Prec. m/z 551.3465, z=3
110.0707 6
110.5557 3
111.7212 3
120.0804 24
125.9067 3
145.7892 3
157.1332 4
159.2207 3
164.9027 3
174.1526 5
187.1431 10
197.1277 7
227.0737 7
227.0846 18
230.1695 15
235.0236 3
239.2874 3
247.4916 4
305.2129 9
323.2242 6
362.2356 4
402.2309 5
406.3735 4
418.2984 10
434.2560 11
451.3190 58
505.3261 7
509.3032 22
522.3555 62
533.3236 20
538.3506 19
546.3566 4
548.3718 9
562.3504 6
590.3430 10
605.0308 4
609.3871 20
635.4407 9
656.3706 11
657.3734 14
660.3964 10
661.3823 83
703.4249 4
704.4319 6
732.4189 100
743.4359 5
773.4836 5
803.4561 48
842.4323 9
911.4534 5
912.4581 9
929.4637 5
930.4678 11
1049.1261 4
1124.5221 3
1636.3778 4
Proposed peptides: {"[TMTpro]-EVQAALTLAK[TMTpro]": "99%"}
PTMs: a TMTpro tag on the N-terminus and a TMTpro tag on K10 | Monoisotopic mass: 1651.0166 Da | Mass error: +0.7 ppm | Share of listed intensity explained: 54% | Bonds covered: 8 of 9 | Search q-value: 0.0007 | Measured neutral mass: 1651.018 Da | Stretches of unproven order: L6-T7
Identified fragments:
- 305.2129: tag ion
- 434.2560: b1+
- 451.3190: y1+
- 505.3261: a2+
- 522.3555: y2+
- 533.3236: b2+
- 635.4407: y3+
- 661.3823: b3+
- 732.4189: b4+
- 803.4561: b5+

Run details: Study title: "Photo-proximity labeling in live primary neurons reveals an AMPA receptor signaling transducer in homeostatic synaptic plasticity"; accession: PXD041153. The sample is from Rattus norvegicus. Recorded for this sample: material: primary neurons. Proteins were cut into peptides with trypsin. The instrument in this experiment was Orbitrap Exploris 480. Processing: isotope clusters collapsed and converted to charge 1; other peaks left as measured.